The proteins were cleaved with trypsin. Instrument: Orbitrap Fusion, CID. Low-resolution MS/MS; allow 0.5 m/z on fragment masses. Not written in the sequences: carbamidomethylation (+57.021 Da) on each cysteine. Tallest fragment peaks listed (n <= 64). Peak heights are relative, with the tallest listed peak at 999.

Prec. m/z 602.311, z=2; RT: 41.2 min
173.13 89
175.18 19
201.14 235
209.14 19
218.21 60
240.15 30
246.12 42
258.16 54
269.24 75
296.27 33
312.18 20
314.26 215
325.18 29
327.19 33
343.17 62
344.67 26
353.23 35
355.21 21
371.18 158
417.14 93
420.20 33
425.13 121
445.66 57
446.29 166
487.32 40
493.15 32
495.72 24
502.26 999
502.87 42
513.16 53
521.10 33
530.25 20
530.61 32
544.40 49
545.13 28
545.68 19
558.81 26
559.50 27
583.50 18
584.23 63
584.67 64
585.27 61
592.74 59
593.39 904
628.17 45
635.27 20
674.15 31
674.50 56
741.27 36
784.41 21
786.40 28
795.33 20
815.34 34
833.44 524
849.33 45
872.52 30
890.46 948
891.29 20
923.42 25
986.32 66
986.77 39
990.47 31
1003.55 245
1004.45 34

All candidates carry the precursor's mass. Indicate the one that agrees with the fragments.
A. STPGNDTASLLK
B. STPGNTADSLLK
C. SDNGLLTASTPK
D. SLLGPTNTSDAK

(D)
The matched b and y ions number 2 for A, 2 for B, 3 for C and 16 for D.

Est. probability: 0.99
What each peak is: 218.21 is y2 +AK, 420.20 is y4 +SD, 833.44 is y8, 417.14 is y8 2+, 890.46 is y9 +G, 1003.55 is y10 +L, 502.26 is y10 2+, 558.81 is y11 2+ +L, 201.14 is b2 +SL, 314.26 is b3 +L, 371.18 is b4 +G, 784.41 is b8, 815.34 is y8-H2O, 872.52 is y9-H2O, 296.27 is b3-H2O, 353.23 is b4-H2O, 173.13 is a2, 343.17 is a4, 593.39 is parent-H2O 2+, 891.29 is y9 13C, 1004.45 is y10 13C